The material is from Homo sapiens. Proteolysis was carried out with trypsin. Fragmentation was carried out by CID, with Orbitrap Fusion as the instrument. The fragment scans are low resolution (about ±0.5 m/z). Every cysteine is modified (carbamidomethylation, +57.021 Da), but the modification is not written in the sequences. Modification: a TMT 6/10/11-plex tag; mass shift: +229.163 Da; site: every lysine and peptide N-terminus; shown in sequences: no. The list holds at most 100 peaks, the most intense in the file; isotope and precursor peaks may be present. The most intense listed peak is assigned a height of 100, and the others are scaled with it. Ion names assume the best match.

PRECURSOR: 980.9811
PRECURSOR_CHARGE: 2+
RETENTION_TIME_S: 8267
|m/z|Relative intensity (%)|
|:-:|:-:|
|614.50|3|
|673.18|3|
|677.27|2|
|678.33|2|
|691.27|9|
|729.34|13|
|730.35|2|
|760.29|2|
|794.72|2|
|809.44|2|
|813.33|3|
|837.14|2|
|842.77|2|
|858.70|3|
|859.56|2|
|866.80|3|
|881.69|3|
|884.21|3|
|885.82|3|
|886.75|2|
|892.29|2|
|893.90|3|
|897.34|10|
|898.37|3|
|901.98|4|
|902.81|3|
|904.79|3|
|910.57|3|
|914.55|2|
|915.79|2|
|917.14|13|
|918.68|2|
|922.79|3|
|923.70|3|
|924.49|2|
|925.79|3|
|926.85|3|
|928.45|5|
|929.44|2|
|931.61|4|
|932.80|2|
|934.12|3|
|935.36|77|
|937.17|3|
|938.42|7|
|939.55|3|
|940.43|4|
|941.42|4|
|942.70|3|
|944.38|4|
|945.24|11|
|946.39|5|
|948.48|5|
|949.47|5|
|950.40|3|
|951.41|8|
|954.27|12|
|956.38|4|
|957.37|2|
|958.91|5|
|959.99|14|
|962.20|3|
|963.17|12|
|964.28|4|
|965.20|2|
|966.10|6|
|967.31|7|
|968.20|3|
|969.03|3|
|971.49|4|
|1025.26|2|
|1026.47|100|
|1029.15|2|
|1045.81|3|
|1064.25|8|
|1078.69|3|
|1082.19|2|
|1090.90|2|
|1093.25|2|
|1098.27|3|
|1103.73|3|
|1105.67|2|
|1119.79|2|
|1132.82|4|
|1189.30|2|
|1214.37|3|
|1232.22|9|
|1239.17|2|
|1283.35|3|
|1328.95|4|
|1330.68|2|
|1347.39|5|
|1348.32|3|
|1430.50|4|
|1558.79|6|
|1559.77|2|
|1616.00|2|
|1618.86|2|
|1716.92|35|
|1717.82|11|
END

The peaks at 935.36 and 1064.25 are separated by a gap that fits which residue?
Difference 128.89, in line with glutamate (E) (residue mass 129.04).

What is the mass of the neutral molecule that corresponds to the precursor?
A neutral mass of 1959.948 Da follows from (m/z − 1.00728) × 2.

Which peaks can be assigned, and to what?
1026.47 b8, 935.36 y8, 1716.92 b14, 917.14 y8-H2O, 729.34 b5, 1717.82 b14 13C, 897.34 b7, 1232.22 y11, 1064.25 y9, 1558.79 b12, 1347.39 y12, 1430.50 b11, 1214.37 y11-H2O, 1348.32 y12 13C, 898.37 b7 13C, 1559.77 b12 13C, 730.35 b5 13C

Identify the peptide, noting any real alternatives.
ITGLDPAEPCFQGTPE [99%]

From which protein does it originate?
Pancreatic triacylglycerol lipase (PNLIP, P16233), residues 189 to 204.

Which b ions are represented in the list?
b5, b7, b8, b11, b12 and b14.